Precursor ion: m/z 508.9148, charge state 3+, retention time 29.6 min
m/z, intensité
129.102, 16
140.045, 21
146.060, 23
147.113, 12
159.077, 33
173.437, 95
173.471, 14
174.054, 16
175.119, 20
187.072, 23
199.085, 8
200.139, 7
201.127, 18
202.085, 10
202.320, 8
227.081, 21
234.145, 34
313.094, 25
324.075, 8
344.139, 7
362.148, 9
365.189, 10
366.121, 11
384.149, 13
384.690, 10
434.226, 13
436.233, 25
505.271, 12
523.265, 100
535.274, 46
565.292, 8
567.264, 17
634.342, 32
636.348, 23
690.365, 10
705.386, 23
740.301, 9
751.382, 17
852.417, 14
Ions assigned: 175.119 = y1 | 365.189 = y2 | 436.233 = y3 | 523.265 = y4 | 636.348 = y5 | 751.382 = y6 | 852.417 = y7 | 187.072 = b2 | 159.077 = a2
Candidate: DASNLTATDISAW(kyn)R [90%]
PTMs: oxidation to kynurenine on W13
Chemical formula: C63H101N19O25
Calculated mass: 1523.7216 Da
Precursor mass error: +0.6 ppm
Bonds covered: 8 of 13
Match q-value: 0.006
Observed mass: 1523.723 Da
Order taken from the database: D1-A2, S3-A7

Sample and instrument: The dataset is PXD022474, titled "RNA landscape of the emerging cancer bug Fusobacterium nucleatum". Organism(s): Fusobacterium nucleatum subsp. nucleatum ATCC 23726. The sample: strain: ATCC 23726. The enzyme used for digestion was trypsin. These are HCD spectra acquired on Orbitrap Fusion.